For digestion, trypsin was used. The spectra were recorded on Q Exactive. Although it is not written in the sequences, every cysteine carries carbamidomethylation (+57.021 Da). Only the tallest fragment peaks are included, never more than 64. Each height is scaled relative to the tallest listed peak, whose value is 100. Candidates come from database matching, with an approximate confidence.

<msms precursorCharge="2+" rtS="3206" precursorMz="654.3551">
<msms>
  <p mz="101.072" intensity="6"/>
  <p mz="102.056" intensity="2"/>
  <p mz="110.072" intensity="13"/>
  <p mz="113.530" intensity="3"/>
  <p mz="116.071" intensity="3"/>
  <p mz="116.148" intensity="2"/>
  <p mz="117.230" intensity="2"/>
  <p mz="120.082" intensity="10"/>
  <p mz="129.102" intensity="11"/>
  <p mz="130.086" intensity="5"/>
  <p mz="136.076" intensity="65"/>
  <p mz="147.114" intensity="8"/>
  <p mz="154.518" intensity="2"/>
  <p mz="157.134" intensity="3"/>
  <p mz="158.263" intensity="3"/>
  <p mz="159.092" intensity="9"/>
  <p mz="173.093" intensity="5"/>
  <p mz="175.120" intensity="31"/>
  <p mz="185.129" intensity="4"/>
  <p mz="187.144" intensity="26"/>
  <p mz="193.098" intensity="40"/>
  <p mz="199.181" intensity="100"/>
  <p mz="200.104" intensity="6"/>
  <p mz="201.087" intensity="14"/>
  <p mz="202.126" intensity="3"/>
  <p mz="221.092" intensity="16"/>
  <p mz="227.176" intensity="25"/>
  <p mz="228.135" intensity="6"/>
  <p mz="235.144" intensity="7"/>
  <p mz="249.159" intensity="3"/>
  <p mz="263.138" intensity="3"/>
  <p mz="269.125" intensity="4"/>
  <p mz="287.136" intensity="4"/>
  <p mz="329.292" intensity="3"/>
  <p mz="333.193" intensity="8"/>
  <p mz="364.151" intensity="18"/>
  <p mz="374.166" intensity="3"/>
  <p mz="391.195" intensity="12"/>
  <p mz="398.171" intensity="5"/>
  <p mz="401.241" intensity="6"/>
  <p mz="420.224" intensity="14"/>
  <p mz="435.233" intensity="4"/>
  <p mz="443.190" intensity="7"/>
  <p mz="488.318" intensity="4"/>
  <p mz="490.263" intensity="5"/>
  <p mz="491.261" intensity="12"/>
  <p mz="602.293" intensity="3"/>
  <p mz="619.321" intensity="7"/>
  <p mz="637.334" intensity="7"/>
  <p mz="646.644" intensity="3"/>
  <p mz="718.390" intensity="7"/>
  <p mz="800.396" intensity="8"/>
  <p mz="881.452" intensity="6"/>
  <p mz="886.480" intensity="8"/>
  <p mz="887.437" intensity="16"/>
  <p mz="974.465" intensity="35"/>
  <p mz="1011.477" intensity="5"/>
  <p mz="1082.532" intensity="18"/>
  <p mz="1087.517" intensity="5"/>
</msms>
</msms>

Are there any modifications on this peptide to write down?
Modifications to report: none.

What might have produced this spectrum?
LIAEYVQASWK (confidence 0.99)

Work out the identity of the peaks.
y1 = 147.114, y2 = 333.193, y3 = 420.224, y4 = 491.261, y5 = 619.321, y6 = 718.390, y7 = 881.452, b2 = 227.176, y1-18 = 129.102, y1-17 = 130.086, y5-17 = 602.293, a2 = 199.181, internal-QAS-18 = 269.125, internal-QAS = 287.136, internal-AEY = 364.151, imm(Q) = 101.072, imm(E) = 102.056, imm(Y) = 136.076, imm(W) = 159.092
Probable co-eluting peptide: GYISSYFVTDR (2+, m/z 654.32): y1 = 175.120, b2 = 221.092, y3 = 391.195, y4 = 490.263, y5 = 637.334, y6 = 800.396, y8 = 974.465